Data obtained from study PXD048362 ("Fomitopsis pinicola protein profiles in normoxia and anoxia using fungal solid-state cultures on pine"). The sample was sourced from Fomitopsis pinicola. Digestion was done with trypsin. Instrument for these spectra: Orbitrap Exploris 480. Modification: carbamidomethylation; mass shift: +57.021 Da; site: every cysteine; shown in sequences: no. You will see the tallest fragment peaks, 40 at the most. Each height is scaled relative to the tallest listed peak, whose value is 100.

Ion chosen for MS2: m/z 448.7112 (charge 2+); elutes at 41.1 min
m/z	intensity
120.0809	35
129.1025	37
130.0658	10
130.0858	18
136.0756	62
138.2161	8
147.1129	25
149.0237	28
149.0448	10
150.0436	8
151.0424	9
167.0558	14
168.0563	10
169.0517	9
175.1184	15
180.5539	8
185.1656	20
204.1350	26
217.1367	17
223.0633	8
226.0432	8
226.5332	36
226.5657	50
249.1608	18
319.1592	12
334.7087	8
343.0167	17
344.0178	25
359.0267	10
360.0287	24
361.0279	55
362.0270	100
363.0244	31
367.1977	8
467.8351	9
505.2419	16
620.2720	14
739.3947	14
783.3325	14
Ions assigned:
| m/z | ion |
|---|---|
| 129.1025 | y1-H2O |
| 130.0858 | y1-NH3 |
| 136.0756 | immonium Y |
| 147.1129 | y1 |
| 204.1350 | y2 |
| 249.1608 | a2 |
| 319.1592 | y3 |
| 505.2419 | y4 |
| 620.2720 | y5 |
| 783.3325 | y6 |
Call: LYDWDGK, very high
PTMs: none | Formula: C42H57N9O13 | Mass error: +0.3 ppm | Intensity explained: 29%